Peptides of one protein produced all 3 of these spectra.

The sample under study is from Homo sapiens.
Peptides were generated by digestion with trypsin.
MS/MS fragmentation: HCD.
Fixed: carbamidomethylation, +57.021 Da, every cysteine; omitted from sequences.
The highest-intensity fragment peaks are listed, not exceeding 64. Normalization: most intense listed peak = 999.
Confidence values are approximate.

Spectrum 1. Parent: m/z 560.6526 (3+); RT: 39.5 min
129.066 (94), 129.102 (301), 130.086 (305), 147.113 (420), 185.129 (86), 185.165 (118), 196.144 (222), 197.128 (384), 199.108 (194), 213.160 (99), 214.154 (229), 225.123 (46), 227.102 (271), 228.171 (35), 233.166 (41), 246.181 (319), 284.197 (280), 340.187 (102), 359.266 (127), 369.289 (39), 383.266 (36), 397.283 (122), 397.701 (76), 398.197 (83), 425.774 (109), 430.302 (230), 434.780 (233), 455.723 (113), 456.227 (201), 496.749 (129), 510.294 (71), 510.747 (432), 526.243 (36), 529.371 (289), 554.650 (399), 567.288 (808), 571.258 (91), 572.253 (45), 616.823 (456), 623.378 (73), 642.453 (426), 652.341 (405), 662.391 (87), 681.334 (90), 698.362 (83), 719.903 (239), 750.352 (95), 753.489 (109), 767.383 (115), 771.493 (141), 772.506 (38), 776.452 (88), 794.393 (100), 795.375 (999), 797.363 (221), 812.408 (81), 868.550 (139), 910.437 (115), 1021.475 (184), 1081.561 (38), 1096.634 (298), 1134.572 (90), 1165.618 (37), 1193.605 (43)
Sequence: QIDARGGNPELVALVK
How sure: high, 99%
Fragment annotation: 129.102 -> y1-H2O, 130.086 -> y1-NH3, 147.113 -> y1, 185.129 -> int. AL, 185.165 -> int. LV-CO, 199.108 -> int. PE-CO, 213.160 -> int. LV, 214.154 -> a2, 225.123 -> b2-NH3, 227.102 -> int. PE, 228.171 -> y2-H2O, 246.181 -> y2, 284.197 -> int. LVA, 340.187 -> int. PEL, 359.266 -> y3, 383.266 -> int. VALV, 397.283 -> int. LVAL, 397.701 -> b8-H2O^2, 398.197 -> b8-NH3^2, 425.774 -> y8-H2O^2, 430.302 -> y4, 434.780 -> y8^2, 510.294 -> int. PELVA, 510.747 -> b10-H2O^2, 529.371 -> y5, 554.650 -> prec-H2O^3, 567.288 -> b5-NH3, 616.823 -> b12-H2O^2, 623.378 -> int. PELVAL, 642.453 -> y6, 652.341 -> b13-H2O^2, 662.391 -> y13^2, 681.334 -> b7-NH3, 698.362 -> b7, 719.903 -> y14^2, 753.489 -> y7-H2O, 771.493 -> y7, 776.452 -> y15^2, 794.393 -> b8-H2O, 795.375 -> b8-NH3, 812.408 -> b8, 868.550 -> y8, 1021.475 -> b10-NH3, 1096.634 -> y11

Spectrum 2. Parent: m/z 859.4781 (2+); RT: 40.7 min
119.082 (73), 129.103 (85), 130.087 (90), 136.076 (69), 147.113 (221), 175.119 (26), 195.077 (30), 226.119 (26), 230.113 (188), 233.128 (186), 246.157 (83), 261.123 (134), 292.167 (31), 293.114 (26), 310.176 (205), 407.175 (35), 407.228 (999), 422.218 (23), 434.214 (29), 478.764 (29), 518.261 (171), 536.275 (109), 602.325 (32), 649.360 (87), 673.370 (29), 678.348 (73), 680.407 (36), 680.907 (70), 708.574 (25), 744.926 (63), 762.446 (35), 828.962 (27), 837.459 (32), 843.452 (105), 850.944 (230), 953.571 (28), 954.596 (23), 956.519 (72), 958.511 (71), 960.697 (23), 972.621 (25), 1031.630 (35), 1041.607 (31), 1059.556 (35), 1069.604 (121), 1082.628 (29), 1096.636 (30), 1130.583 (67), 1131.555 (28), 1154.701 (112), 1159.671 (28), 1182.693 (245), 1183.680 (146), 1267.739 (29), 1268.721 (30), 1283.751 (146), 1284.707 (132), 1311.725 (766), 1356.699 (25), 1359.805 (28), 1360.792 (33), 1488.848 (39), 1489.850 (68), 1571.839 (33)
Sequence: TQETVQRILLEPYK
How sure: high, 99%
Fragment annotation: 129.103 -> y1-H2O, 130.087 -> y1-NH3, 136.076 -> Y immonium, 147.113 -> y1, 230.113 -> b2, 233.128 -> int. PY-CO, 261.123 -> int. PY, 292.167 -> y2-H2O, 310.176 -> y2, 407.228 -> y3, 422.218 -> b7^2, 478.764 -> b8^2, 518.261 -> y4-H2O, 536.275 -> y4, 649.360 -> y5, 680.407 -> y11^2, 744.926 -> y12^2, 762.446 -> y6, 956.519 -> b8, 1031.630 -> y8, 1041.607 -> a9, 1069.604 -> b9, 1154.701 -> a10, 1159.671 -> y9, 1182.693 -> b10, 1311.725 -> b11, 1359.805 -> y11, 1488.848 -> y12, 1489.850 -> y12 isotope, 1571.839 -> b13

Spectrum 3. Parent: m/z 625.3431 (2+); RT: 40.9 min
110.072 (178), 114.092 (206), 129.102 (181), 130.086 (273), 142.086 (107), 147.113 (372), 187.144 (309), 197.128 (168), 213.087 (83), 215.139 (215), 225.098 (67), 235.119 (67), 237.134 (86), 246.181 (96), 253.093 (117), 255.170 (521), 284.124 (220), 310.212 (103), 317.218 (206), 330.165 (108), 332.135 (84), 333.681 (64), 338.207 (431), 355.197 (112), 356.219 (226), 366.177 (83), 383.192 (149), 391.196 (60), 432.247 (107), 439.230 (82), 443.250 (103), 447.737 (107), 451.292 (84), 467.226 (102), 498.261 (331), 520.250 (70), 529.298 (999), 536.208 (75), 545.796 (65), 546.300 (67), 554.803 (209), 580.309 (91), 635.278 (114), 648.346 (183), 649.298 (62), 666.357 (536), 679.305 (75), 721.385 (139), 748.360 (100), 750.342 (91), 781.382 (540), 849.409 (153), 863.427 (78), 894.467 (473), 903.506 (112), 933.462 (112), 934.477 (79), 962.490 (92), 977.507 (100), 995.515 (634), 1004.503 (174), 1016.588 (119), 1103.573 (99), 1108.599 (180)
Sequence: (ac)-VLTLDHPDAVK
How sure: high, 99%
Fragment annotation: 110.072 -> H immonium, 114.092 -> a1, 129.102 -> y1-H2O, 130.086 -> y1-NH3, 142.086 -> b1, 147.113 -> y1, 187.144 -> int. LT-CO, 197.128 -> int. LT-H2O, 213.087 -> int. PD, 215.139 -> int. LT, 225.098 -> int. DH-CO, 235.119 -> int. HP, 246.181 -> y2, 253.093 -> int. DH, 255.170 -> b2, 284.124 -> int. PDA, 317.218 -> y3, 330.165 -> int. TLD, 333.681 -> y6^2, 338.207 -> b3-H2O, 356.219 -> b3, 366.177 -> int. LDH, 383.192 -> int. PDAV, 391.196 -> y7^2, 432.247 -> y4, 443.250 -> int. LTLD, 447.737 -> y8^2, 451.292 -> b4-H2O, 467.226 -> int. TLDH, 498.261 -> y9^2, 529.298 -> y5, 545.796 -> y10-H2O^2, 546.300 -> y10-H2O^2 isotope, 554.803 -> y10^2, 648.346 -> y6-H2O, 666.357 -> y6, 721.385 -> b6, 781.382 -> y7, 894.467 -> y8, 933.462 -> b8, 977.507 -> y9-H2O, 995.515 -> y9, 1004.503 -> b9, 1103.573 -> b10, 1108.599 -> y10

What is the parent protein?
Geranylgeranyl pyrophosphate synthase (GGPS1, O95749).

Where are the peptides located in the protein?
TQETVQRILLEPYK (4-17), VLTLDHPDAVK (103-113), QIDARGGNPELVALVK (274-289).

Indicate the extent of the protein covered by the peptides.
Sequence coverage is 14% (41 of 300 residues).